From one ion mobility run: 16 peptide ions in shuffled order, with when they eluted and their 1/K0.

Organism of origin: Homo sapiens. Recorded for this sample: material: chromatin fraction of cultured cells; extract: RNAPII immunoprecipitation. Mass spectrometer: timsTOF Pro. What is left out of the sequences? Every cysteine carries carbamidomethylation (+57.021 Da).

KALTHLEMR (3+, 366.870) RT 10.4 min; 1/K0 = 0.718
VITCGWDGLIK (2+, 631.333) RT 30.6 min; 1/K0 = 0.905
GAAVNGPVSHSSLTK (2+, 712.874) RT 10.8 min; 1/K0 = 0.993
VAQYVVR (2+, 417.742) RT 12.4 min; 1/K0 = 0.761
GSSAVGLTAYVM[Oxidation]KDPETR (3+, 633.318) RT 21.0 min; 1/K0 = 0.872
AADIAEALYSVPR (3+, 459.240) RT 31.3 min; 1/K0 = 0.803
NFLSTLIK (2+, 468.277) RT 34.0 min; 1/K0 = 0.809
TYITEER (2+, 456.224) RT 11.1 min; 1/K0 = 0.796
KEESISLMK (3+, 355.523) RT 14.3 min; 1/K0 = 0.681
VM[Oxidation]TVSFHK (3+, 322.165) RT 11.3 min; 1/K0 = 0.647
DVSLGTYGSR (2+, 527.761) RT 17.3 min; 1/K0 = 0.821
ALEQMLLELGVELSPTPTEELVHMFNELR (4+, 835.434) RT 43.0 min; 1/K0 = 1.036
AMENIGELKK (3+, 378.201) RT 13.7 min; 1/K0 = 0.687
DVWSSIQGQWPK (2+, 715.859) RT 34.7 min; 1/K0 = 0.961
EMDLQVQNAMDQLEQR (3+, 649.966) RT 32.3 min; 1/K0 = 0.876
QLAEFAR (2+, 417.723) RT 15.9 min; 1/K0 = 0.790